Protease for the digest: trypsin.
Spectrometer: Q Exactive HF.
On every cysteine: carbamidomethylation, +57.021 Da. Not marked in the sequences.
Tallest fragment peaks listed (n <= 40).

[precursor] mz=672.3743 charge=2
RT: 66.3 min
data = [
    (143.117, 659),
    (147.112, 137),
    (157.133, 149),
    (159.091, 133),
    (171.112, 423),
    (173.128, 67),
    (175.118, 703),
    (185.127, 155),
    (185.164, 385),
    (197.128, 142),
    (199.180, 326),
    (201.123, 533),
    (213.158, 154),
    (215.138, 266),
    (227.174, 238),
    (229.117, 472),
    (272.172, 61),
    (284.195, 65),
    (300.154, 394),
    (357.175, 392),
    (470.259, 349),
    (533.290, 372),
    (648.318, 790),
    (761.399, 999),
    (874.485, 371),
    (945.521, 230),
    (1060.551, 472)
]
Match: GIIDAILDGSIEK
Confidence: 99%
Modifications: none
Formula: C59H102N14O21
Precursor mass error: -0.3 ppm
Matched intensity: 76%
Bond coverage: 8 of 12
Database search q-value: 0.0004
Observed mass: 1342.734 Da
Ion assignments:
761.399 y7
648.318 y6
143.117 a2
201.123 SI internal
229.117 ID internal
1060.551 y10
171.112 b2
300.154 IDA internal
533.290 y5
874.485 y8
470.259 b5
199.180 II-CO internal
227.174 II internal
945.521 y9
185.127 AI internal
157.133 AI-CO internal
147.112 y1
173.128 SI-CO internal
284.195 b3